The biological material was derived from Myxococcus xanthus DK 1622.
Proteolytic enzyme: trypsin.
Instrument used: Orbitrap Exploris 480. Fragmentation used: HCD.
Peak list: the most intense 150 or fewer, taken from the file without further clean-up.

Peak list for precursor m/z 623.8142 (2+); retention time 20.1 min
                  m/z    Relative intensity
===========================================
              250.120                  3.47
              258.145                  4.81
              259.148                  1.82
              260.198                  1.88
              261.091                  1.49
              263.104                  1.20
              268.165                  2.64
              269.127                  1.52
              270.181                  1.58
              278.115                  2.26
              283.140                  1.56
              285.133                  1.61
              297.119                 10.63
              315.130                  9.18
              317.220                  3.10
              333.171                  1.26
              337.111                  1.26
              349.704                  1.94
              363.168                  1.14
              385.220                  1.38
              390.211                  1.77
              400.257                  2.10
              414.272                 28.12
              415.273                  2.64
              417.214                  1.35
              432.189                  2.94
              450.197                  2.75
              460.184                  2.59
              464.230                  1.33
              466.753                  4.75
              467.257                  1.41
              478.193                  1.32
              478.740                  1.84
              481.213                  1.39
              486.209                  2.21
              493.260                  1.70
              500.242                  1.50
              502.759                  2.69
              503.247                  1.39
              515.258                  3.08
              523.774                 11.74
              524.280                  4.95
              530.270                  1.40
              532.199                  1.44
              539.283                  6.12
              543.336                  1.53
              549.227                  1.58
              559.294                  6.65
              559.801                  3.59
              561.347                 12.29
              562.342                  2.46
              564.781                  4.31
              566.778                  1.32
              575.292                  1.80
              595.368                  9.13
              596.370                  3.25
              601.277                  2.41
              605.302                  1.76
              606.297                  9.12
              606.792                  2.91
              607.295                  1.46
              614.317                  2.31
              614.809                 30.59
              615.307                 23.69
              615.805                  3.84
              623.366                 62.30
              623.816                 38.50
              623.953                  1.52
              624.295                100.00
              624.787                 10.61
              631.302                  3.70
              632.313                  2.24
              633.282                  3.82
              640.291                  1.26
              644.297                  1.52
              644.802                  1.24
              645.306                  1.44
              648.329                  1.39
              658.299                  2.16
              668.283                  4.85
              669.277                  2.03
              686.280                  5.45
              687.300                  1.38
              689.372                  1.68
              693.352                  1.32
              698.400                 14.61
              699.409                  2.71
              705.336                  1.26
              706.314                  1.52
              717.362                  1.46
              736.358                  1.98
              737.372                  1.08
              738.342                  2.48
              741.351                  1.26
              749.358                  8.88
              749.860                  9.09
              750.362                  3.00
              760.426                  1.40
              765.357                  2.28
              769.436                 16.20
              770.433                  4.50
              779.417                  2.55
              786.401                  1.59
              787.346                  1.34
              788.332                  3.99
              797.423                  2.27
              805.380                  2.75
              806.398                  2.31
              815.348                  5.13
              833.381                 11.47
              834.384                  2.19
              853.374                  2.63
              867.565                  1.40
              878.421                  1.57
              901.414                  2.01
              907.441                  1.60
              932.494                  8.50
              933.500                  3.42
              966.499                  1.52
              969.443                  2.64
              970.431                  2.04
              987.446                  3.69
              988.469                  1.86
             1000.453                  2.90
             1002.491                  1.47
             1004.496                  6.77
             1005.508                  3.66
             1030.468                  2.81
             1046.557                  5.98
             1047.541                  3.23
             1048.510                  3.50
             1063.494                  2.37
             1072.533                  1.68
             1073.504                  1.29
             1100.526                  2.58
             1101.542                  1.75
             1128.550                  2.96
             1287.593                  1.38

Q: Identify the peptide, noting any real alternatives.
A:
* EANYAHFPGLK 99%

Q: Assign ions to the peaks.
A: 250.120 int NY-CO; 260.198 y2; 268.165 int PGL; 278.115 int NY; 285.133 int HF; 297.119 b3-H2O; 315.130 b3; 317.220 y3; 349.704 y6++; 385.220 y7++; 414.272 y4; 415.273 y4 isotope; 450.197 a4; 460.184 b4-H2O; 466.753 y8++; 467.257 y8++ isotope; 478.193 b4; 486.209 int NYAH; 515.258 y9-NH3++; 523.774 y9++; 524.280 y9++ isotope; 532.199 b5-NH3; 549.227 b5; 559.294 y10++; 561.347 y5; 614.809 p-H2O++; 615.307 p-H2O++ isotope; 615.805 p-H2O++ 2nd isotope; 623.816 p++; 658.299 a6; 668.283 b6-H2O; 686.280 b6; 698.400 y6; 699.409 y6 isotope; 769.436 y7; 770.433 y7 isotope; 815.348 b7-H2O; 932.494 y8; 933.500 y8 isotope; 987.446 b9; 1046.557 y9; 1100.526 b10